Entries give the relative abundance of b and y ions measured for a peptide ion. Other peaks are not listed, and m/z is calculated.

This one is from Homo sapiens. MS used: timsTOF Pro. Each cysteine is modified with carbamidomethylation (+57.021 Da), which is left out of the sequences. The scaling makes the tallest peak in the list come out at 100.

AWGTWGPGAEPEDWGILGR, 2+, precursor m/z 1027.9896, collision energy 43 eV
```text
416.193 (100) b4
1013.448 (75) b10
659.294 (61) b6
816.436 (61) y7
1396.686 (56) y13
945.479 (54) y8
701.409 (52) y6
515.330 (50) y5
602.272 (47) b5
1171.574 (47) y10
1242.611 (42) y11
232.140 (41) y2
813.368 (38) b8
1299.633 (34) y12
345.224 (33) y3
258.124 (30) b2
1042.532 (29) y9
1453.707 (29) y14
458.309 (25) y4
884.405 (24) b9
```

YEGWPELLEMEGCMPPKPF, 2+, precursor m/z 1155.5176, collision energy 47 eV
```text
263.139 (100) y2
536.214 (77) b4
585.340 (76) y5
762.309 (56) b6
488.287 (52) y4
933.432 (48) y8
875.393 (47) b7
1193.515 (9) y10
```

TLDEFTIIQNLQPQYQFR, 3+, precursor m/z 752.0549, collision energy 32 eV
```text
419.714 (100) y6^2+
717.878 (86) y11^2+
838.421 (74) y6
966.479 (72) y7
540.285 (70) y8^2+
707.325 (56) b6
613.309 (53) y4
820.409 (49) b7
1288.678 (40) b11
606.277 (32) b5
933.493 (32) b8
1193.606 (30) y9
741.368 (20) y5
1175.594 (17) b10
1061.551 (16) b9
```

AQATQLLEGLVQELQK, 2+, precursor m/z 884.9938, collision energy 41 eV
```text
1043.573 (100) y9
1156.657 (83) y10
914.531 (78) y8
726.414 (69) b7
517.298 (51) y4
645.357 (46) y5
1397.800 (42) y12
500.246 (42) b5
275.171 (40) y2
271.140 (36) b3
388.255 (34) y3
1025.563 (30) b10
744.425 (29) y6
372.188 (28) b4
1569.885 (27) y14
1252.690 (26) b12
613.330 (25) b6
1269.741 (25) y11
1498.848 (24) y13
1494.816 (23) b14
1124.631 (21) b11
855.457 (21) b8
912.479 (17) b9
857.509 (14) y7
1381.732 (8) b13
```